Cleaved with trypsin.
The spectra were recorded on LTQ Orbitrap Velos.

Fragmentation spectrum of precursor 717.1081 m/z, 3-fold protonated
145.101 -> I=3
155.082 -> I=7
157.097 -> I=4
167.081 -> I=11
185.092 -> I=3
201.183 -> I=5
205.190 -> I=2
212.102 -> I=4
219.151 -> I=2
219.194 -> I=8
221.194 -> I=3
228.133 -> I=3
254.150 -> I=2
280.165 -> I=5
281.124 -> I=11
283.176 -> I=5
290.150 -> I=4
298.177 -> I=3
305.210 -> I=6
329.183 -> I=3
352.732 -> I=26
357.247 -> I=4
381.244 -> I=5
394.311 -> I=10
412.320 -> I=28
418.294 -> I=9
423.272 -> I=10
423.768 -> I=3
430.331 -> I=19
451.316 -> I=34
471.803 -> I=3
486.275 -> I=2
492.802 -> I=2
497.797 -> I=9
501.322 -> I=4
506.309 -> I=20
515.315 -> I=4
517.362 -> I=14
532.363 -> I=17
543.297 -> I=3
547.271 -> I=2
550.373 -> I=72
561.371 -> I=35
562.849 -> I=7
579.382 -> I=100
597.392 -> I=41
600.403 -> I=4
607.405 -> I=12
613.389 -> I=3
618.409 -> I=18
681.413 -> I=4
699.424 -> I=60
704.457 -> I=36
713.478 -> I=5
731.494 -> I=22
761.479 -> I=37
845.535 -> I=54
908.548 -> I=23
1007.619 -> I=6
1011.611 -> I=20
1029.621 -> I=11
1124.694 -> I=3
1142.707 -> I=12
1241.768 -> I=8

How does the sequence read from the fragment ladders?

Precursor m/z = 717.1081, charge = 3+, neutral mass = 2148.302 Da.

Reading from the C-terminal end, the y series starts at water plus a proton (19.018):
y1 451.316: +432.298 = K(+304.21)
y 607.405: +156.089 = a gap that could be R, or G + V
y 704.457: +97.052 = P
y 761.479: +57.022 = G
y 908.548: +147.069 = F
y 1007.619: +99.071 = V
Last y ion to MH+: 1141.69 = unidentified residues

b ladder as read from the N-terminus, with a proton (1.007) as the base:
b1 418.294: +417.287 = L/I with the terminal +304.21
b2 517.362: +99.068 = V
b3 618.409: +101.047 = T
b4 731.494: +113.085 = L/I
b5 845.535: +114.041 = N
b7 1029.621: +184.086 = a gap that could be P + S
b8 1142.707: +113.086 = L/I
b9 1241.768: +99.061 = V

Together the steps give (itraq8)-LVTLN{184.086}LVFGP{156.089}K(itraq8), with each open stretch written as its mass. L stands for leucine or isoleucine, which have the same mass.

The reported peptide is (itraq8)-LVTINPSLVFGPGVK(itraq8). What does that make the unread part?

184.086: PS, 184.085 by calculation
156.089: GV, 156.090 by calculation
Total: 2148.313 Da calculated, 2148.302 Da from the precursor.

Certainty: 99%
Matched peaks:
845.535,b5
761.479,y5
704.457,y4
451.316,y1
352.732,y4^2
908.548,y6
731.494,b4
1011.611,b7-18
618.409,b3
517.362,b2
1142.707,b8
607.405,y3
1029.621,b7
418.294,b1
1241.768,b9
305.210,cleaved tag
1007.619,y7
381.244,y5^2
280.165,internal-PSL-18
713.478,b4-18
212.102,internal-GPG
600.403,b3-18
1124.694,b8-18
298.177,internal-PSL
329.183,internal-TIN
254.150,internal-PGV